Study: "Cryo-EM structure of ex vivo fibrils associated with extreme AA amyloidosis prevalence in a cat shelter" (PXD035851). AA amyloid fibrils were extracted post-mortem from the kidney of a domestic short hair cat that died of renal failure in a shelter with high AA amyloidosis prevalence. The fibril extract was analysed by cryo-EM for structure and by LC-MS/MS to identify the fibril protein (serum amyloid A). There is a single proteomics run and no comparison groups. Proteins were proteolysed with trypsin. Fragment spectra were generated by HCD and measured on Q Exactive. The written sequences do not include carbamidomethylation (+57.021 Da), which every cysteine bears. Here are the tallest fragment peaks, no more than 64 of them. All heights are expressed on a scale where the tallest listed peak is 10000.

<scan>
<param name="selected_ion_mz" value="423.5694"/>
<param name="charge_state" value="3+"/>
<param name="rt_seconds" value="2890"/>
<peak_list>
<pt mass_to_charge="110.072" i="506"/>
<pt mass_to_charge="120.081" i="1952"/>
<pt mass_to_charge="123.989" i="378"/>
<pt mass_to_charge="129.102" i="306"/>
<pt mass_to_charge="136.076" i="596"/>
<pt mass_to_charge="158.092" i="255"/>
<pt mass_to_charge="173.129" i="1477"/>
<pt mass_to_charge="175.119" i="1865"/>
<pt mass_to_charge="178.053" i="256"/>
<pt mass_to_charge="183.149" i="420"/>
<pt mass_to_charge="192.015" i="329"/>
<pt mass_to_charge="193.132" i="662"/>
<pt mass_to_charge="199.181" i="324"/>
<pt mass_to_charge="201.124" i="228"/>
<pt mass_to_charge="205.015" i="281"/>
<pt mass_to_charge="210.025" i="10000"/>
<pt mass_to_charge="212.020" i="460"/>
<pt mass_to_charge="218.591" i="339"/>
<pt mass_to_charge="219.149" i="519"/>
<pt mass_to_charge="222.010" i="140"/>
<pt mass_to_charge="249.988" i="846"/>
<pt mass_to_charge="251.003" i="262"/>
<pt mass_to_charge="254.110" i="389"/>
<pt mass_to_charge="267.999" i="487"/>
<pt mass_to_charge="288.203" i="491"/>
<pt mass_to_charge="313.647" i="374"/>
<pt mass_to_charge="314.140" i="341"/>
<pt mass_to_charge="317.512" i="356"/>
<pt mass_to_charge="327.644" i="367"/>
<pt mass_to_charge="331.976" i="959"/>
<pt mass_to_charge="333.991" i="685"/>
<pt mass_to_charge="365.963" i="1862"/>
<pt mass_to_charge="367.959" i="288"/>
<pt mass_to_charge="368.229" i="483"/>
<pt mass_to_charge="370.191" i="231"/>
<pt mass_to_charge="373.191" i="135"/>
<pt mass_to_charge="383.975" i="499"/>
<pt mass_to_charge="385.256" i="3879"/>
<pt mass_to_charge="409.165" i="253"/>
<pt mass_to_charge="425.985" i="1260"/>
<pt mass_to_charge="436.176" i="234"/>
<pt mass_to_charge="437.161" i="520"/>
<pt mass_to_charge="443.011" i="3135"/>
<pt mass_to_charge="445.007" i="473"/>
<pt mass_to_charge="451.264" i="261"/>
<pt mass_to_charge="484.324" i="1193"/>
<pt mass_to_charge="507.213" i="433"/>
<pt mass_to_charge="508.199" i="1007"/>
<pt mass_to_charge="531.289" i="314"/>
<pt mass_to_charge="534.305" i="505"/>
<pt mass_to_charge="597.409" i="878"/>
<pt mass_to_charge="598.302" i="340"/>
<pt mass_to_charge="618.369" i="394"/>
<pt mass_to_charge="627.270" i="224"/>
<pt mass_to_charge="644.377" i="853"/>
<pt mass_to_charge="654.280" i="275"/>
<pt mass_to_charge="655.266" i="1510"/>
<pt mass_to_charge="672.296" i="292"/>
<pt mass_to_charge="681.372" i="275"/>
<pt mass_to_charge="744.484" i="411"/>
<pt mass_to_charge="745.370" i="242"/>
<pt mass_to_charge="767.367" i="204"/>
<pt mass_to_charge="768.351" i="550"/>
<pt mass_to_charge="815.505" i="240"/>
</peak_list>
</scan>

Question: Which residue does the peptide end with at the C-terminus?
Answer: R = arginine.

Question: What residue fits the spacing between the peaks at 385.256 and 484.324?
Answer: The interval measures 99.068 and matches valine (V), residue mass 99.068.

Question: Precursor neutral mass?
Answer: A neutral mass of 1267.686 Da follows from (m/z − 1.00728) × 3.

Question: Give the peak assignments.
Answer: 175.119 y1 +R; 288.203 y2 +I; 385.256 y3 +P; 193.132 y3^2; 484.324 y4 +V; 597.409 y5 +I; 744.484 y6 +F; 672.296 b6; 368.229 y3-NH3; 436.176 b4-H2O; 437.161 b4-NH3; 218.591 b4-H2O^2; 507.213 b5-H2O; 508.199 b5-NH3; 254.110 b5-H2O^2; 654.280 b6-H2O; 655.266 b6-NH3; 327.644 b6-H2O^2; 767.367 b7-H2O; 768.351 b7-NH3; 158.092 a2; 110.072 imm(H); 120.081 imm(F)

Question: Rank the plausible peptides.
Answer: QGMHAFIVPIR, 99%